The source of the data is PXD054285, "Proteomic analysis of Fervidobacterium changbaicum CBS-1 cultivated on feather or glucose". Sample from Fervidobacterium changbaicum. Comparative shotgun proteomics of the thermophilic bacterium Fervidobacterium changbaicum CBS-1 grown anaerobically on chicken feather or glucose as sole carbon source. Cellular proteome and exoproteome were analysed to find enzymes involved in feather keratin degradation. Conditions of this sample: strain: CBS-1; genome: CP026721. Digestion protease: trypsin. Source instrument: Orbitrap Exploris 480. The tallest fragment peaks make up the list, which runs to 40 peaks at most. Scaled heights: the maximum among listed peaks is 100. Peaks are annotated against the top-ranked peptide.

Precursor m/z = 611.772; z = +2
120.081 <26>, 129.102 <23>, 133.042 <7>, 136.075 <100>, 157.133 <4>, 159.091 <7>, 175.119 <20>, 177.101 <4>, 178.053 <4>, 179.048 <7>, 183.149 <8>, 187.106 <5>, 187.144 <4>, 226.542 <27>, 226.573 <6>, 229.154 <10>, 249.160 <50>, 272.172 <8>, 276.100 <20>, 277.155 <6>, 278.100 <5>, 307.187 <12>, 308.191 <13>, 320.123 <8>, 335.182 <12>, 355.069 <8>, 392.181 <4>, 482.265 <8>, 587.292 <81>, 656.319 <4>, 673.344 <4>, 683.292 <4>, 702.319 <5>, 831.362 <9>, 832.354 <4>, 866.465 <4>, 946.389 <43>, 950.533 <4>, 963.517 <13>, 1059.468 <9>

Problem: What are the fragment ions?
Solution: 136.075 = Imm-Y, 587.292 = y_4, 249.160 = a_2, 946.389 = y_7, 175.119 = y_1, 1059.468 = y_8, 831.362 = y_6, 159.091 = Imm-W, 277.155 = b_2, 702.319 = y_5, 392.181 = b_3

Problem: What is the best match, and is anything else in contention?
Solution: YLDEDPWER - almost certain, 99%

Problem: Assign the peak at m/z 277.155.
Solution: m/z 277.155 represents b_2, namely the first 2 residues (YL), charge 1+.